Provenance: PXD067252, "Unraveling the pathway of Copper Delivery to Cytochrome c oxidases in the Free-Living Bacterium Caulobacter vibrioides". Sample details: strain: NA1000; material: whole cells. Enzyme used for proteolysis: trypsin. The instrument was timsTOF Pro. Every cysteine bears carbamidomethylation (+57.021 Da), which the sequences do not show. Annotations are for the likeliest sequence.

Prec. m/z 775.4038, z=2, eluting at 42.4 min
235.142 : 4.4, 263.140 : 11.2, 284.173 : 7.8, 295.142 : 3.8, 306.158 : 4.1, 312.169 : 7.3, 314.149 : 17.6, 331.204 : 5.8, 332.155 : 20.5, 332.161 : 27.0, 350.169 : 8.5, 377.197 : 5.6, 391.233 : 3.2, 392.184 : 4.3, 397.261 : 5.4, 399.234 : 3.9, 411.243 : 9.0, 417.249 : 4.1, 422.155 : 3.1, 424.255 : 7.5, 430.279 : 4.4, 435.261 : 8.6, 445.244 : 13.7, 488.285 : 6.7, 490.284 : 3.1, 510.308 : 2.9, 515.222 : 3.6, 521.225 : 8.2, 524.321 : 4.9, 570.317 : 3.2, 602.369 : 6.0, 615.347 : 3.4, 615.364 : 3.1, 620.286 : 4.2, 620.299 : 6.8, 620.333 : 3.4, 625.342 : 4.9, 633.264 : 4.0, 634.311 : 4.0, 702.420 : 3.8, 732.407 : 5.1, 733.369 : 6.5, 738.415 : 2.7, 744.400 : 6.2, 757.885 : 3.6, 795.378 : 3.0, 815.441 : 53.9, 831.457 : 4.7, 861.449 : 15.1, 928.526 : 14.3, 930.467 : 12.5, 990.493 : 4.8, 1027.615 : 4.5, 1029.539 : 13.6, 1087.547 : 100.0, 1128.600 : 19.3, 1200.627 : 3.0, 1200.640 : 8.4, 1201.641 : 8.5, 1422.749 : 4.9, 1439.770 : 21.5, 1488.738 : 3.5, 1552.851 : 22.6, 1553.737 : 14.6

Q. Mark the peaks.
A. 306.158 [y(2) +MR] | 377.197 [y(3) +A] | 490.284 [y(4) +L] | 732.407 [y(6) +EL] | 861.449 [y(7) +E] | 990.493 [y(8) +E] | 1087.547 [y(9) +P] | 1200.627 [y(10) +L] | 350.169 [b(3) +FTT] | 332.161 [b(3)-H2O] | 445.244 [b(4)-H2O]

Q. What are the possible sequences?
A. FTTLPEEELLAMR
Match confidence: very strong
Probably co-isolated: VYEEVLPPFEIGR [z=2] - 263.140 [b(2)] | 392.184 [b(3)] | 521.225 [b(4)] | 815.441 [y(7)] | 928.526 [y(8)]